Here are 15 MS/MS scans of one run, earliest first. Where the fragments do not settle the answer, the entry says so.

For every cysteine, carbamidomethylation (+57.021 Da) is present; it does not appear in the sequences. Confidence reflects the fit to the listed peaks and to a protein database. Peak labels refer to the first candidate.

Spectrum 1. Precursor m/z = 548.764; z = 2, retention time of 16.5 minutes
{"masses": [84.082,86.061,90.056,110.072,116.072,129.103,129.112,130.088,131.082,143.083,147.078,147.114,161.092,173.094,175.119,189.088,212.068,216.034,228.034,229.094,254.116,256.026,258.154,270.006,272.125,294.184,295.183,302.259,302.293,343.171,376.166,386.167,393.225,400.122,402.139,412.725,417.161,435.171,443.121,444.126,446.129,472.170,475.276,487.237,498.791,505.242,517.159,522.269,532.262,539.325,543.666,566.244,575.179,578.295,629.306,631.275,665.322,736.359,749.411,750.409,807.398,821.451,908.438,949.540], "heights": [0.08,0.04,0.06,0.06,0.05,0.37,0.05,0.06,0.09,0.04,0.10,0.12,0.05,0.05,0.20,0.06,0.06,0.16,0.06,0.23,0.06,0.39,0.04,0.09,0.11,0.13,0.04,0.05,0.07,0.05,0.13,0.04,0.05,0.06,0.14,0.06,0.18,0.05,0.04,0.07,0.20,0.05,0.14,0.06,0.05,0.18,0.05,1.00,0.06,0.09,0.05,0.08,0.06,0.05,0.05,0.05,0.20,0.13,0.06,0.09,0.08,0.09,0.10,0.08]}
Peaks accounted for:
| m/z | ion |
|---|---|
| 175.12 | y1 |
| 578.30 | y6 |
| 665.32 | y7 |
| 736.36 | y8 |
| 807.40 | y9 |
| 908.44 | y10 |
| 505.24 | y11^2+ |
| 189.09 | b2 |
| 272.13 | b3-H2O |
| 161.09 | a2 |
| 129.11 | imm R |
Proposed peptide: STTAASTSAGSR
Est. probability: 95%
Not ruled out: none
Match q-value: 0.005; Protein: Glycyl-tRNA Synthetase (GlyRS, D7FJG6); Taxon: Ectocarpus siliculosus

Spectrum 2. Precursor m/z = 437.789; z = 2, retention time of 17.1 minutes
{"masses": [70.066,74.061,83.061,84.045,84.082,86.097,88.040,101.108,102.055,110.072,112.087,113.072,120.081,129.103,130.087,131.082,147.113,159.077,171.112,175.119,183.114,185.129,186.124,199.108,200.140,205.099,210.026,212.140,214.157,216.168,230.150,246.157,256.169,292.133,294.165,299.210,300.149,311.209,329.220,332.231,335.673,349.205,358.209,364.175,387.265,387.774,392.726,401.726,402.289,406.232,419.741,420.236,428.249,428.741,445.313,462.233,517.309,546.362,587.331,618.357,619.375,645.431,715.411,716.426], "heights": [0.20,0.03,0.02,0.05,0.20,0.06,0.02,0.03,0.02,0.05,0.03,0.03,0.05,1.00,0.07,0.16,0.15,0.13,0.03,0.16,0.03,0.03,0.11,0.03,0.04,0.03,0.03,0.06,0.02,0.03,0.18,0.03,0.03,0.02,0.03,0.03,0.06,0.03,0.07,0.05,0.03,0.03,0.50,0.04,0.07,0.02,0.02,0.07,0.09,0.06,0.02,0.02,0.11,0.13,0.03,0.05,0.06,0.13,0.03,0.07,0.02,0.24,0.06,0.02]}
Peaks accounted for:
| m/z | ion |
|---|---|
| 147.11 | y1 |
| 332.23 | y3 |
| 445.31 | y4 |
| 546.36 | y5 |
| 645.43 | y6 |
| 387.27 | y7^2+ |
| 230.15 | b2 |
| 329.22 | b3 |
| 129.10 | y1-H2O |
| 130.09 | y1-NH3 |
| 212.14 | b2-H2O |
| 311.21 | b3-H2O |
| 74.06 | a1 |
| 299.21 | internal LGK |
| 84.08 | imm K-NH3 |
| 86.10 | imm L/I |
| 101.11 | imm K |
Proposed peptide: TKVTLGKK
Est. probability: 95%
Not ruled out: none
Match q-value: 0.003; Protein: 60S ribosomal protein L39 (Esi_0077_0072, D8LSX1); Taxon: Ectocarpus siliculosus

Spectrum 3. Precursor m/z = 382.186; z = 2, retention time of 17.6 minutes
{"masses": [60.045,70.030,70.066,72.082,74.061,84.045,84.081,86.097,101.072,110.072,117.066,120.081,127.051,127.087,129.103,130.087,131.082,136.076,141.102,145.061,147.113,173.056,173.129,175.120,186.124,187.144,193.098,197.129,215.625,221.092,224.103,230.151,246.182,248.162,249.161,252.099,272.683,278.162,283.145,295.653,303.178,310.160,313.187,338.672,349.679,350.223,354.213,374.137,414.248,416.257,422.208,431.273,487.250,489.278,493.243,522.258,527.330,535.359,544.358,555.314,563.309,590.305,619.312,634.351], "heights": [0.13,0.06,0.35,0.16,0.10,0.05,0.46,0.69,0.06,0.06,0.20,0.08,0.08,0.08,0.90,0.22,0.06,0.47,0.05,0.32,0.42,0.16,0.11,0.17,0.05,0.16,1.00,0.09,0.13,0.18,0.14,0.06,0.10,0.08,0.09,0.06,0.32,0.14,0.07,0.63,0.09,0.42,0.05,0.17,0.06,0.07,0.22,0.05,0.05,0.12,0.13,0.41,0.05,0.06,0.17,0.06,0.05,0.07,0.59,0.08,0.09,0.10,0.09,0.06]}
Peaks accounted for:
| m/z | ion |
|---|---|
| 147.11 | y1 |
| 246.18 | y2 |
| 522.26 | y4 |
| 619.31 | y5 |
| 310.16 | y5^2+ |
| 338.67 | y6^2+ |
| 145.06 | b2 |
| 129.10 | y1-H2O |
| 130.09 | y1-NH3 |
| 555.31 | y5-CH4SO |
| 278.16 | y5-CH4SO^2+ |
| 127.05 | b2-H2O |
| 224.10 | b3-H2O |
| 60.05 | a1 |
| 117.07 | a2 |
| 374.14 | internal PM(+15.99)E |
| 70.07 | imm P |
| 72.08 | imm V |
| 84.05 | imm E-H2O |
| 84.08 | imm K-NH3 |
Proposed peptide: SGPM(+15.99)EVK
Est. probability: 85%
Not ruled out: none
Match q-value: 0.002; Protein: Uncharacterized protein (Esi_0280_0017, D7FUW4); Taxon: Ectocarpus siliculosus

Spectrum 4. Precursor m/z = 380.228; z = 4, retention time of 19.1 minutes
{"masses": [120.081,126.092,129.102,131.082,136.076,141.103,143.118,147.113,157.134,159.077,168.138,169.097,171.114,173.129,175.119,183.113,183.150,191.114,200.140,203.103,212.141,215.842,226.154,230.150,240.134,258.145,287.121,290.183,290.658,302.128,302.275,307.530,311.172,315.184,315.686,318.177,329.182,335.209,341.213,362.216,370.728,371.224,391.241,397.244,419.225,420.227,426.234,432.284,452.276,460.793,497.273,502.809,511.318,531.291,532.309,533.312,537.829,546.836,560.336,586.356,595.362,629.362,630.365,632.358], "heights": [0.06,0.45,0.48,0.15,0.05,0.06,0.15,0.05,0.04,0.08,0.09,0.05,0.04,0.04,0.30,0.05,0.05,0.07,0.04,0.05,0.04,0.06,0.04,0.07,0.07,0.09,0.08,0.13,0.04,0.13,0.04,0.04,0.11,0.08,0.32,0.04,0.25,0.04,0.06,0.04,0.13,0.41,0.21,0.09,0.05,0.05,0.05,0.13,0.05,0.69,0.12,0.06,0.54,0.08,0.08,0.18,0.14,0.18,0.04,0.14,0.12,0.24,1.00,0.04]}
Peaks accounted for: no ion series assigned
Proposed peptide: no peptide assigned

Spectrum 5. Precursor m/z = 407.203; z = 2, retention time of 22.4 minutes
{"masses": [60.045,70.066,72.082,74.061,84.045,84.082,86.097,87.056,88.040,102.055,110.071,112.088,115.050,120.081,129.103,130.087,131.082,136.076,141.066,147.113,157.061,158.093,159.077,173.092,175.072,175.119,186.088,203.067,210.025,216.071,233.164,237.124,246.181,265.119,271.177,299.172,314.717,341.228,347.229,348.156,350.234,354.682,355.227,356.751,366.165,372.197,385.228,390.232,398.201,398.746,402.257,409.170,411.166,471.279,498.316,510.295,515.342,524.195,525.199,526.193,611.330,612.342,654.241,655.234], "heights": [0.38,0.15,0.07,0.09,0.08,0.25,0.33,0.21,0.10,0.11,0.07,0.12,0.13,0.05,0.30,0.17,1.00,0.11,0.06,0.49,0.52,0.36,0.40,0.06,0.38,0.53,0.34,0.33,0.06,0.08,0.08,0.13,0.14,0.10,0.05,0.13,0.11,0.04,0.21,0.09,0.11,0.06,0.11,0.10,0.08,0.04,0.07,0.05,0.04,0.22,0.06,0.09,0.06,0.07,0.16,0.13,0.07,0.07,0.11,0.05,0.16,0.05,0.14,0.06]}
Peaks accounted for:
| m/z | ion |
|---|---|
| 147.11 | y1 |
| 246.18 | y2 |
| 347.23 | y3 |
| 510.30 | y4 |
| 203.07 | b2 |
| 129.10 | y1-H2O |
| 130.09 | y1-NH3 |
| 354.68 | y6-H2O^2+ |
| 60.05 | a1 |
| 175.07 | a2 |
| 398.20 | parent-H2O^2+ |
| 348.16 | internal TYT-H2O |
| 366.17 | internal TYT |
| 72.08 | imm V |
| 74.06 | imm T |
| 84.08 | imm K-NH3 |
| 88.04 | imm D |
| 136.08 | imm Y |
Proposed peptide: SDTYTVK
Est. probability: 80%
Not ruled out: none

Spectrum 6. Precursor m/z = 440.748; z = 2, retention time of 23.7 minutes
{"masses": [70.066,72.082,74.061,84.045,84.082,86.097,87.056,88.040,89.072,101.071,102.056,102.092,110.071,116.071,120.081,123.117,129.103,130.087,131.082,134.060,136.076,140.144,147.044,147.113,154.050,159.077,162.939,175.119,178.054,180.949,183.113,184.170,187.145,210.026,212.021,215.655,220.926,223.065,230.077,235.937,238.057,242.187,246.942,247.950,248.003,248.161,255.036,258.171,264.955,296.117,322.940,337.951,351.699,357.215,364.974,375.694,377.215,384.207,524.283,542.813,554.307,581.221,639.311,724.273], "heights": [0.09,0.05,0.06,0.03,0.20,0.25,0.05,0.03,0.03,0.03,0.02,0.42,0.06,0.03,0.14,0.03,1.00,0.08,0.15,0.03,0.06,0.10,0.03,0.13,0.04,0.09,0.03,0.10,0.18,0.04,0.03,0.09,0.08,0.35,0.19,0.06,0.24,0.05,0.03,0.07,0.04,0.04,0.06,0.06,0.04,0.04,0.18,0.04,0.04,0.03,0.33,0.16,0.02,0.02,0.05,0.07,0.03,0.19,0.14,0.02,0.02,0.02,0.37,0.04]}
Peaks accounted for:
| m/z | ion |
|---|---|
| 175.12 | y1 |
| 377.22 | y3 |
| 524.28 | y4 |
| 639.31 | y5 |
| 384.21 | y6^2+ |
| 242.19 | b2 |
| 357.22 | b3 |
| 375.69 | y6-NH3^2+ |
| 74.06 | imm T |
| 84.08 | imm K-NH3 |
| 86.10 | imm L/I |
| 88.04 | imm D |
| 120.08 | imm F |
Proposed peptide: LKDFTTR
Est. probability: 75%
Not ruled out: none

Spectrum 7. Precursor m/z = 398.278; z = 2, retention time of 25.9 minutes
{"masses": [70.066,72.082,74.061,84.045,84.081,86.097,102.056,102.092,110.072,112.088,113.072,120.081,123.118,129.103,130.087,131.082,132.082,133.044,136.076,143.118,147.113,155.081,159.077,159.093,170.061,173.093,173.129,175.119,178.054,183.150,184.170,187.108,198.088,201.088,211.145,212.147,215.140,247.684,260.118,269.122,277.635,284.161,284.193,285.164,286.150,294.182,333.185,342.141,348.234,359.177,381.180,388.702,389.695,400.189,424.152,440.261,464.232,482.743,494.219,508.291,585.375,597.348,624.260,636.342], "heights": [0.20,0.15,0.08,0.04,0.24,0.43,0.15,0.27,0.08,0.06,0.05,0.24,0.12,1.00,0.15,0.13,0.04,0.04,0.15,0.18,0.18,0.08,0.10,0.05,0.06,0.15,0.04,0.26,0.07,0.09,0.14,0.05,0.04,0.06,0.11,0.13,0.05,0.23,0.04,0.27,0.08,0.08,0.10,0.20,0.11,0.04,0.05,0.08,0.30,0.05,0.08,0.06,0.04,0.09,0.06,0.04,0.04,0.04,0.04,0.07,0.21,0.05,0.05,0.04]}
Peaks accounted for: no ion series assigned
Proposed peptide: no confident match

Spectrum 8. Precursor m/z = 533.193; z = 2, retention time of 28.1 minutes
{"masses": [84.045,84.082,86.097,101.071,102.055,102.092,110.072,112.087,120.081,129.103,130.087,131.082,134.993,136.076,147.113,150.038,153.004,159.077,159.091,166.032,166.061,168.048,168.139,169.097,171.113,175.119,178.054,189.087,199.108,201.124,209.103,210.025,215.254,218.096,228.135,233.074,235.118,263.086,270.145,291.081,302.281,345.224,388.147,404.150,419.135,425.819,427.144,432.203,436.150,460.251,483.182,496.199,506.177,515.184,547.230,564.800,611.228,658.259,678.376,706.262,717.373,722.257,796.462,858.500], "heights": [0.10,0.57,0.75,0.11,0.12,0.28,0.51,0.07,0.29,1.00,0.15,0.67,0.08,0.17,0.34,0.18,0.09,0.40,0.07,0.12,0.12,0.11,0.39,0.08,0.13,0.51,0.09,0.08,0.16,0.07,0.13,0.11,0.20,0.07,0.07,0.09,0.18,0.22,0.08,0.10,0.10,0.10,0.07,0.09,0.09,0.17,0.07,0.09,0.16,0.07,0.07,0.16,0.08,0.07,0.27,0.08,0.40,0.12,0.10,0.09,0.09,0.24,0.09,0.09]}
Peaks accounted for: no ion series assigned
Proposed peptide: no confident match

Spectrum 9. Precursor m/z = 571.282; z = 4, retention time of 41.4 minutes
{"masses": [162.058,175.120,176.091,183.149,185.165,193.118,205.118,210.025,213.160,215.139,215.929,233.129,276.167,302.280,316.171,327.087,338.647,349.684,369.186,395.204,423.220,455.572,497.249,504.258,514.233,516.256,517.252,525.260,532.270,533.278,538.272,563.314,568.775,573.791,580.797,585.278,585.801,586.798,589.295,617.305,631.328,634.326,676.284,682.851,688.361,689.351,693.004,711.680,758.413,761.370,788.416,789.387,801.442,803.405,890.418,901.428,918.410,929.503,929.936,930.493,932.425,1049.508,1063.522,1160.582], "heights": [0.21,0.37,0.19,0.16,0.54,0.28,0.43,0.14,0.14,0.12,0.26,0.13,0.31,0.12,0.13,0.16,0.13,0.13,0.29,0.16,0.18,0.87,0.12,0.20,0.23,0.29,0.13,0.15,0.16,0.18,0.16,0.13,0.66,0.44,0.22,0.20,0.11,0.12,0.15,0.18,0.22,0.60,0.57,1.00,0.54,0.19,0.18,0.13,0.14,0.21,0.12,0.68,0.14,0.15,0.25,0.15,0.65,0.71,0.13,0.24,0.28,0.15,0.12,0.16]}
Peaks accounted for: no ion series assigned
Proposed peptide: no confident match

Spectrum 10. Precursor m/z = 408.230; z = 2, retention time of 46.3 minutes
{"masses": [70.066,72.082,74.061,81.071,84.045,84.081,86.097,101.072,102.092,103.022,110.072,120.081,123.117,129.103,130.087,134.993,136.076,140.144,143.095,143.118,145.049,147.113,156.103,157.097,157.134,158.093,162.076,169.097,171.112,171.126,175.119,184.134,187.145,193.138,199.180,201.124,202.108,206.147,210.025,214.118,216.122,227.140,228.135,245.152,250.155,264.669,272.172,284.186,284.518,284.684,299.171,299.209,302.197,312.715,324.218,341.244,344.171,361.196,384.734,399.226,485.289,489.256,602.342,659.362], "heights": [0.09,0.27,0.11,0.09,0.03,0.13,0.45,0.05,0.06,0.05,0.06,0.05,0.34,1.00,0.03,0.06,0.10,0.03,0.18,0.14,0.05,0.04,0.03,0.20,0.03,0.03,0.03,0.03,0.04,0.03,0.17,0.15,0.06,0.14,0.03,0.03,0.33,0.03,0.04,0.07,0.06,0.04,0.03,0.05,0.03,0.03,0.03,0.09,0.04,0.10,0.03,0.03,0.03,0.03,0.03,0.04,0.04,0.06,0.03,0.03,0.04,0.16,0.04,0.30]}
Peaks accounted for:
| m/z | ion |
|---|---|
| 175.12 | y1 |
| 361.20 | y2 |
| 489.26 | y3 |
| 602.34 | y4 |
| 659.36 | y5 |
| 157.10 | b2 |
| 214.12 | b3 |
| 158.09 | y1-NH3 |
| 344.17 | y2-NH3 |
| 129.10 | a2 |
| 399.23 | parent-H2O^2+ |
| 143.12 | internal GL-CO |
| 171.11 | internal GL |
| 299.17 | internal GLQ |
| 72.08 | imm V |
| 84.05 | imm Q-NH3 |
| 86.10 | imm L/I |
| 101.07 | imm Q |
Proposed peptide: GVGLQWR
Est. probability: 75%
Not ruled out: none

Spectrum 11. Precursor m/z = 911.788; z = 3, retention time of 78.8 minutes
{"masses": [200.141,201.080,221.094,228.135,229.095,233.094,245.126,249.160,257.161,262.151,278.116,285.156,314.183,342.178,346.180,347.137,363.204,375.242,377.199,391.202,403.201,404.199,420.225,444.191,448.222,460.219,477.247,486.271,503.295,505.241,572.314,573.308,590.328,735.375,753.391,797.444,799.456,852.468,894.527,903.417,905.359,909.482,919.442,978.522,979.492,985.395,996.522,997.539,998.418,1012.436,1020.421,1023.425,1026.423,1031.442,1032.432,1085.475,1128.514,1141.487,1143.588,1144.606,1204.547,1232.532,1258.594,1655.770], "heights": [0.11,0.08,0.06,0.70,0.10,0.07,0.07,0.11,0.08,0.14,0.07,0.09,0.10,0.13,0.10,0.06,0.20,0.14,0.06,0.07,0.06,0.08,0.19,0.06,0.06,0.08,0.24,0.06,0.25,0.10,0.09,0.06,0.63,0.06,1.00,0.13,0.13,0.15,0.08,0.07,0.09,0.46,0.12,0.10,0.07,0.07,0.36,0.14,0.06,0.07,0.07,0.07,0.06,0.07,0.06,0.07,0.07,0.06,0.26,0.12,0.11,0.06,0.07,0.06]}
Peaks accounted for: no ion series assigned
Proposed peptide: no peptide assigned

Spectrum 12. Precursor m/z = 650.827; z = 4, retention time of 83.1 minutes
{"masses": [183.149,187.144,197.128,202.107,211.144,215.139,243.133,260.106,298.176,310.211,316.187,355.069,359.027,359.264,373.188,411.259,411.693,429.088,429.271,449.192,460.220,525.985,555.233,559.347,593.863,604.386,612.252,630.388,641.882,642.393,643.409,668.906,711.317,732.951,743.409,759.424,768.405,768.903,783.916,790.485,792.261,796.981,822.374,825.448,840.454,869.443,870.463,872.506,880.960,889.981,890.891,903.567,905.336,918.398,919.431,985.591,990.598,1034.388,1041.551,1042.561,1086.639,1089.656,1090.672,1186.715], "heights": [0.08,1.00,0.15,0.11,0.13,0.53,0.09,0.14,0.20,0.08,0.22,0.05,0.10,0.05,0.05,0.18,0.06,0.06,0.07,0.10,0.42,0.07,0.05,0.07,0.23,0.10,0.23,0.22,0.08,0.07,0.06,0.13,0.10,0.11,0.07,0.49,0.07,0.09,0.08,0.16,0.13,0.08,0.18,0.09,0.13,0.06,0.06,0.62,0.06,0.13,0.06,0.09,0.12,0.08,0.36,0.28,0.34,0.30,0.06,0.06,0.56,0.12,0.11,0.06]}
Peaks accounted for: no ion series assigned
Proposed peptide: none found
Some peaks fit a peptide that may have been co-isolated: TLTLLEAAELVK (2+, m/z 650.89): b2 215.14, b3 316.19, y3 359.26, b4 429.27, y5 559.35, y7 759.42, y8 872.51, y9 985.59, y10 1086.64

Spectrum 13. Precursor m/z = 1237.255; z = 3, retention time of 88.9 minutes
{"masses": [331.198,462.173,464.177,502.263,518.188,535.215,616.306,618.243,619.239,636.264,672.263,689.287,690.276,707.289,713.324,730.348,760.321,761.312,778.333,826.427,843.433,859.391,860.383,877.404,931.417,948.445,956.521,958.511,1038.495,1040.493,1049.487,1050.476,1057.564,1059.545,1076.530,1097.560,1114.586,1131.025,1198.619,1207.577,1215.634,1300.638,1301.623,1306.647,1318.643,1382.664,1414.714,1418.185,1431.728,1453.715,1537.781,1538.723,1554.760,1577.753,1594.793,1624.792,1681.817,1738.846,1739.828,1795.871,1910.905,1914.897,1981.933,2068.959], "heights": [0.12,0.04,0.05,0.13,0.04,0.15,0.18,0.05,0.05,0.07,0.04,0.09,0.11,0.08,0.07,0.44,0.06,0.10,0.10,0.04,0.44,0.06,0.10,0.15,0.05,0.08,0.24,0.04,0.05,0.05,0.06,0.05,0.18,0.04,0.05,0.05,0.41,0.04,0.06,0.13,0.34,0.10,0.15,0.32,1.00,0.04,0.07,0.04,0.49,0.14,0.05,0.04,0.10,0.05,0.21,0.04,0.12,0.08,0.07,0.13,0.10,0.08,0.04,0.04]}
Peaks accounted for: no ion series assigned
Proposed peptide: unassigned

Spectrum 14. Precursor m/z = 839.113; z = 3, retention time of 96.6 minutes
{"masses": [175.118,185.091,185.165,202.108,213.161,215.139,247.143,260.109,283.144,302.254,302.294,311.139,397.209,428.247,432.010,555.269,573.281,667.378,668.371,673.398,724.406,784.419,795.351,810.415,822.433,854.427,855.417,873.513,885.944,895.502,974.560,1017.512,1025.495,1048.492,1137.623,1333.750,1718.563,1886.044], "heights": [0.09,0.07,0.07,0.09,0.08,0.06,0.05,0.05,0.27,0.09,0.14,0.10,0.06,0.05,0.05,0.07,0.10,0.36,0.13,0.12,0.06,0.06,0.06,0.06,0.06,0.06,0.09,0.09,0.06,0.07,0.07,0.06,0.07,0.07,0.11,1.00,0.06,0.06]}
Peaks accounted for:
| m/z | ion |
|---|---|
| 175.12 | y1 |
| 673.40 | y6 |
| 873.51 | y8 |
| 974.56 | y9 |
| 1137.62 | y10 |
| 1333.75 | y12 |
| 667.38 | y12^2+ |
| 895.50 | y16^2+ |
| 311.14 | b2 |
| 283.14 | a2 |
| 215.14 | internal TL |
| 428.25 | internal EAVK |
Proposed peptide: FYWGTAETLIPVYTSIAEAVKR
Est. probability: 90%
Not ruled out: none
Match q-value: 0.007; Protein: ATP-citrate synthase (Esi_0175_0014, D7FN48); Taxon: Ectocarpus siliculosus

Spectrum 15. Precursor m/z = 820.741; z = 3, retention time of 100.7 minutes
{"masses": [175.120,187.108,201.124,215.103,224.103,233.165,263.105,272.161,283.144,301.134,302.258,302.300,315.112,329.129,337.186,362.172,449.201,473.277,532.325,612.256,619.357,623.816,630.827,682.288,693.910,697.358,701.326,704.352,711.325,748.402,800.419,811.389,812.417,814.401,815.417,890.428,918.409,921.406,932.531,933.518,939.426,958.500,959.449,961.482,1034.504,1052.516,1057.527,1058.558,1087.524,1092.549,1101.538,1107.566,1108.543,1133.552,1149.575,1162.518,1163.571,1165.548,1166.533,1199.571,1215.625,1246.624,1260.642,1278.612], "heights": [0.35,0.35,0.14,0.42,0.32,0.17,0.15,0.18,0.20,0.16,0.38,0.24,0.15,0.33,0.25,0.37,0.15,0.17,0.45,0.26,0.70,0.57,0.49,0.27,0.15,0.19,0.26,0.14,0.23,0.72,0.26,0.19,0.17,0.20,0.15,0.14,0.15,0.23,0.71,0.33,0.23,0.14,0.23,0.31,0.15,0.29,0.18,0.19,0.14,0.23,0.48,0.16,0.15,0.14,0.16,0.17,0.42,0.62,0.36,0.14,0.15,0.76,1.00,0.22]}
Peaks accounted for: no ion series assigned
Proposed peptide: not identified

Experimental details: The sample was sourced from Ectocarpus siliculosus. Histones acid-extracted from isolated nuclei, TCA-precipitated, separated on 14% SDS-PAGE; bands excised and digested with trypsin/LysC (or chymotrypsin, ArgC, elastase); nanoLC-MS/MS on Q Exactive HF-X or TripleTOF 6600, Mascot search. Recorded for this sample: strain: Ec32; material: histones from isolated nuclei; extract: acid-extracted histones, SDS-PAGE gel band, protease digest. Protease for the digest: trypsin. Run on Q Exactive HF-X, fragmented with HCD.